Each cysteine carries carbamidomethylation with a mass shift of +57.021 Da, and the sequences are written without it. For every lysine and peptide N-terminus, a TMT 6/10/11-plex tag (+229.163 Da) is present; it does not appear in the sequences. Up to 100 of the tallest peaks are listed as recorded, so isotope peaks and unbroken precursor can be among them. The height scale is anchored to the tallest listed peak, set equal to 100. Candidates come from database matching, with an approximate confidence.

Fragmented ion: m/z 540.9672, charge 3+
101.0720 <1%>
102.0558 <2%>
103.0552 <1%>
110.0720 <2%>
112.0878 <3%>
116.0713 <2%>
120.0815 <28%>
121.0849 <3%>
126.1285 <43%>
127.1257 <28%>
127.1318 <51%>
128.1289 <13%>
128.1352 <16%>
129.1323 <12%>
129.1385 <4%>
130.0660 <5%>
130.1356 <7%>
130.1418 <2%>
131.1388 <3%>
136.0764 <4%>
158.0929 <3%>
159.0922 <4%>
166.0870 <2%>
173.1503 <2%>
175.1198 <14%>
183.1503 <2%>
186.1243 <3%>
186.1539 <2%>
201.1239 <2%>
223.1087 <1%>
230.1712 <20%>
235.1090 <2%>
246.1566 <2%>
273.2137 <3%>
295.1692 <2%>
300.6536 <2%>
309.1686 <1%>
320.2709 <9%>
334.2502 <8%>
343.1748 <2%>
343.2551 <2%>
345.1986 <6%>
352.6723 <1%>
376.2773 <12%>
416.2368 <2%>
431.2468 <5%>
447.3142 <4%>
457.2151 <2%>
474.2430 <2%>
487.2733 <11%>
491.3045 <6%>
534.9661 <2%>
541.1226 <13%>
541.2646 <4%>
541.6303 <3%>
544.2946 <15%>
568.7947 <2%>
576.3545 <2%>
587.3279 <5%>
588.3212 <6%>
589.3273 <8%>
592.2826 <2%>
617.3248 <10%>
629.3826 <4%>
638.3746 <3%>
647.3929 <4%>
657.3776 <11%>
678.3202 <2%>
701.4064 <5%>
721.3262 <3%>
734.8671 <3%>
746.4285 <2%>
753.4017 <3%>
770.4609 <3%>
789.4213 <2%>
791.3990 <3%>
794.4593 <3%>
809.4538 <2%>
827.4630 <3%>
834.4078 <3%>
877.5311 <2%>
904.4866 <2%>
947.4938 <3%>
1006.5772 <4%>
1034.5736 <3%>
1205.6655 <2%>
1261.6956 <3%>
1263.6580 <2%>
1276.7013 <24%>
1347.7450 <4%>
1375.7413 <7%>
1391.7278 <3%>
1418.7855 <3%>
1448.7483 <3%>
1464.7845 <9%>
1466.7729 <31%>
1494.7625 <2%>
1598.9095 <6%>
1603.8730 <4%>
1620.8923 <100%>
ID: DAAGILLEINNAR with a sodium ion in place of a proton (+21.982 Da) (unlocalised) [fairly confident, 90%]
Precursor neutral mass: 1619.880 Da
Assignments: 175.1198 is y1; 246.1566 is y2; 474.2430 is y4; 587.3279 is y5; 1205.6655 is y11; 1276.7013 is y12; 345.1986 is b1; 416.2368 is b2; 487.2733 is b3; 544.2946 is b4; 657.3776 is b5; 770.4609 is b6; 1034.5736 is b8; 1261.6956 is b10; 1375.7413 is b11; 158.0929 is y1-17; 343.1748 is y3-17; 457.2151 is y4-17; 721.3262 is y6-17; 834.4078 is y7-17; 947.4938 is y8-17; 629.3826 is a5; 1006.5772 is a8; 1347.7450 is a11; 534.9661 is precursor-18(3+); 1620.8923 is precursor; 112.0878 is imm. R-17; 230.1712 is intact tag; 126.1285 is reporter ion; 127.1257 is reporter ion; 127.1318 is reporter ion; 128.1289 is reporter ion; 128.1352 is reporter ion; 129.1323 is reporter ion; 129.1385 is reporter ion; 130.1356 is reporter ion; 130.1418 is reporter ion; 131.1388 is reporter ion

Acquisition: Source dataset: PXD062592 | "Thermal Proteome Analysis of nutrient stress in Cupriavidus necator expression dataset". Material from Cupriavidus necator H16 was analysed. Recorded for this sample: strain: H16; material: cells. Proteolysis: trypsin. Source instrument: Q Exactive. Multiply charged fragments may be listed at their singly charged m/z, since the data were charge-deconvoluted.